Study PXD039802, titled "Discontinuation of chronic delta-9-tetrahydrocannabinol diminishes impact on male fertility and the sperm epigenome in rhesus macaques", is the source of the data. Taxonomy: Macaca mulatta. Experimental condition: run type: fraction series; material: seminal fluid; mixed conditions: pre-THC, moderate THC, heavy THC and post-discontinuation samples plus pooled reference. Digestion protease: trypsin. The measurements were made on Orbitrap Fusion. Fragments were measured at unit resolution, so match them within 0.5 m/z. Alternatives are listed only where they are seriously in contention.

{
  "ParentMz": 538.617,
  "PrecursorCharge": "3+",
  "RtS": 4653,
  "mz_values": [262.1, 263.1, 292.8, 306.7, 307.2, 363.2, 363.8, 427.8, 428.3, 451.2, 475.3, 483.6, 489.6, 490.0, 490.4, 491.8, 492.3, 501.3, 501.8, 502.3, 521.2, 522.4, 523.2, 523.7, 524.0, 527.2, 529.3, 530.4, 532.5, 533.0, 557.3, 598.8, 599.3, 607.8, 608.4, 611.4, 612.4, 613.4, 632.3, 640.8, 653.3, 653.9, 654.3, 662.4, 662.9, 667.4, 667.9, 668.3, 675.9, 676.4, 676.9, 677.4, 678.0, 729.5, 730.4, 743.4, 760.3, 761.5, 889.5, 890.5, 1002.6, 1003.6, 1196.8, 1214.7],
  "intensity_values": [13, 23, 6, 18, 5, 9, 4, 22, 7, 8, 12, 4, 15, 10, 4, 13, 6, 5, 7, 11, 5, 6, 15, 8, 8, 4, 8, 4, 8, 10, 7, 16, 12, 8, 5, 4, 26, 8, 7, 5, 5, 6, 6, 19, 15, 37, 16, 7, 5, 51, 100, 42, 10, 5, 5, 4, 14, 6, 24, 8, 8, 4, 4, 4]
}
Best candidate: (tmtpro)-LGHIEQMTHPF
How sure: 0.99
Elemental formula: C67[13C]7H113N17[15N]2O19S
Matched intensity: 44%
Observed mass: 1612.829 Da
Termini: one end was not made by the enzyme
Residues whose order the peaks leave open: L1-G2, P10-F11
Peak labels: b9(2+) 676.4; b9-H2O(2+) 667.4; b3 612.4; y7 889.5; y2 263.1; b5(2+) 427.8; b3(2+) 306.7; y10(2+) or b8-H2O(2+) 598.8; y6 760.3; b6(2+) 491.8; b2 475.3; parent-H2O(3+) 533.0; b4(2+) 363.2; y7+i 890.5; b8(2+) 607.8; b3+i 613.4; y8 1002.6; y5 632.3; y8(2+) 501.8; b7(2+) 557.3; y6+i 761.5; y4 501.3; b8 1214.7; y8+i 1003.6